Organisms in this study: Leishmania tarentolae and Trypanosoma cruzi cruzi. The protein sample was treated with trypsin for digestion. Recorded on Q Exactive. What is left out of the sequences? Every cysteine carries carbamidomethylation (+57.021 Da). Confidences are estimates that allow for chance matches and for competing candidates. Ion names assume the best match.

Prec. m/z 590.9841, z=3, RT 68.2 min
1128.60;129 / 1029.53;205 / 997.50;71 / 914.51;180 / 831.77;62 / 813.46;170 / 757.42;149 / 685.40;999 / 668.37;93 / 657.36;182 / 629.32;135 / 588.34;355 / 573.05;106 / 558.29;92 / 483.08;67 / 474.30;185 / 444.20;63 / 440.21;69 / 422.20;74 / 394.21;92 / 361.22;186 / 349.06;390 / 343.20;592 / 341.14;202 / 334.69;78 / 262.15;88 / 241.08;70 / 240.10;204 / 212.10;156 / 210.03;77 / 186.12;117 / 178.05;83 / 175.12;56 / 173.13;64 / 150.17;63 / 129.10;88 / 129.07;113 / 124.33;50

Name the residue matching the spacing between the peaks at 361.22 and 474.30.
Gap 113.08: leucine or isoleucine (L/I), residue mass 113.08.

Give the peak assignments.
y1+ +R	175.12
y2+ +S	262.15
y3+ +V	361.22
y4+ +I	474.30
y5+ +N	588.34
y6+ +P	685.40
y6++	343.20
y8+ +GA	813.46
y9+ +T	914.51
y10+ +D	1029.53
y11+ +V	1128.60
y13++ +GK	657.36
y15++ +TV	757.42
y6-NH3+	668.37
y6-NH3++	334.69
b2-H2O+	240.10
b2-NH3+	241.08
b3-H2O+	341.14
b4-H2O+	440.21
b10-H2O+	997.50
int. GA	129.07
int. GK	186.12
int. PN	212.10

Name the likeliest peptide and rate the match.
EQTVGKVDTGAPNIVSR
Assignment confidence: confident
Alternative assignments: nothing close

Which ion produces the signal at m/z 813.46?
m/z 813.46 corresponds to y8+, i.e. the last 8 residues (GAPNIVSR), charge 1+.